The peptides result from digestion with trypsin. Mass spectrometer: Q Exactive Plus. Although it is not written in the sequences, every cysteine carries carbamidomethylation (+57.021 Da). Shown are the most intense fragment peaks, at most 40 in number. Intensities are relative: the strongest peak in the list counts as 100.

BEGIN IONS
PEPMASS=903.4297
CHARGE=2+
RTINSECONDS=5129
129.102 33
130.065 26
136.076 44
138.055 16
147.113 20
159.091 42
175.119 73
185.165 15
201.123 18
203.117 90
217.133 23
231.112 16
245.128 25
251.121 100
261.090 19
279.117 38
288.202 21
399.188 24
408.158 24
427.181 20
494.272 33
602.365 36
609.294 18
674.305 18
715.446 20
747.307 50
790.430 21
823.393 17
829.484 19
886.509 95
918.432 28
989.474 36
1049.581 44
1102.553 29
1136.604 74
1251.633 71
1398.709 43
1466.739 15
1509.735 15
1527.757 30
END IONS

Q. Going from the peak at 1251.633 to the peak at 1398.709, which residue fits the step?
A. Subtraction gives 147.076, which matches the residue mass of phenylalanine (F) (147.068).

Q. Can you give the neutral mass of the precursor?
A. Neutral mass = 2 × (m/z − 1.00728) = 1804.845 Da.

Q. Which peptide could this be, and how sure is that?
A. FMEFDSYGNISNILR
Probability correct: 99%
Other candidates: none

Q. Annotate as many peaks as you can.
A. 136.076 -> immonium Y, 175.119 -> y1, 201.123 -> int IS, 251.121 -> a2, 261.090 -> int ME, 279.117 -> b2, 288.202 -> y2, 408.158 -> b3, 602.365 -> y5, 715.446 -> y6, 829.484 -> y7, 886.509 -> y8, 1049.581 -> y9, 1136.604 -> y10, 1251.633 -> y11, 1398.709 -> y12, 1509.735 -> y13-18, 1527.757 -> y13

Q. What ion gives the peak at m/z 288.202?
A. At m/z 288.202: y2, corresponding to the last 2 residues (LR), charge 1+.